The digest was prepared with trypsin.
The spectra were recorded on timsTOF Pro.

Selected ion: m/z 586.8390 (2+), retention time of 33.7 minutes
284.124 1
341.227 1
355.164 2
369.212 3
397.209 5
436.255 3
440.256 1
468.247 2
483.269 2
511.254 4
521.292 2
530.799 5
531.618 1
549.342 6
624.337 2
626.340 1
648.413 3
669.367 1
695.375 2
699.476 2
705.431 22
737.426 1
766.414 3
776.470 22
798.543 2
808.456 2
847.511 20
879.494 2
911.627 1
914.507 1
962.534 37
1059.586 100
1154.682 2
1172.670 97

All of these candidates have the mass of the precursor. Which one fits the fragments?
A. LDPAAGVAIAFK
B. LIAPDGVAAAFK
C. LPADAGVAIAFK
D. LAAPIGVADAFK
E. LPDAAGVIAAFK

Answer: E
Matches among the b and y ions: 12 for A, 5 for B, 12 for C, 3 for D and 14 for E.

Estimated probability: 99%
Ions assigned:
436.255  y4
549.342  y5
648.413  y6
705.431  y7
776.470  y8
847.511  y9
962.534  y10
1059.586  y11
397.209  b4
468.247  b5
624.337  b7
737.426  b8
808.456  b9
879.494  b10
521.292  y11-H2O++
369.212  a4
1172.670  parent
284.124  internal PDA
355.164  internal PDAA
511.254  internal PDAAGV